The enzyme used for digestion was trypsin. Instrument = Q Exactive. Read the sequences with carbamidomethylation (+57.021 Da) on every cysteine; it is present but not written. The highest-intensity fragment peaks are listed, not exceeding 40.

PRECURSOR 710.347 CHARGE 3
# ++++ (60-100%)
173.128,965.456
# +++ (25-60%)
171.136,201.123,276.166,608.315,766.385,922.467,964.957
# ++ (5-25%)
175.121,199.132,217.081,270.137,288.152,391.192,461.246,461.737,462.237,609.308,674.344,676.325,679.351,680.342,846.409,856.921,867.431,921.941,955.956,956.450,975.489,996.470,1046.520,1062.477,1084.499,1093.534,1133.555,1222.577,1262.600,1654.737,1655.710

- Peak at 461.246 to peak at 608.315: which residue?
  The spacing comes out at 147.069. That corresponds to phenylalanine (F), residue mass 147.068.

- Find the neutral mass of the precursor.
  Mass (neutral) 2128.019 Da, computed as (m/z − 1.00728) × 3.

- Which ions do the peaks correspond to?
  175.121: y1
276.166: y2
461.246: y4
608.315: y5
679.351: y6
766.385: y7
867.431: y8
996.470: y9
856.921: y16²⁺
964.957: y18²⁺
201.123: b2
288.152: b3
674.344: b6
975.489: b9
1046.520: b10
1133.555: b11
1262.600: b12
955.956: y18-H2O²⁺
956.450: y18-NH3²⁺
173.128: a2
217.081: int. SE
965.456: y18²⁺ 13C

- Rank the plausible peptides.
  1. SLSETRPGFASETSAFANTR - 0.99

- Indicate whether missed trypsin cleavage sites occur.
  No missed sites.

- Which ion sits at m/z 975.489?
  The signal at m/z 975.489 corresponds to b9, namely the first 9 residues (SLSETRPGF), charge 1+.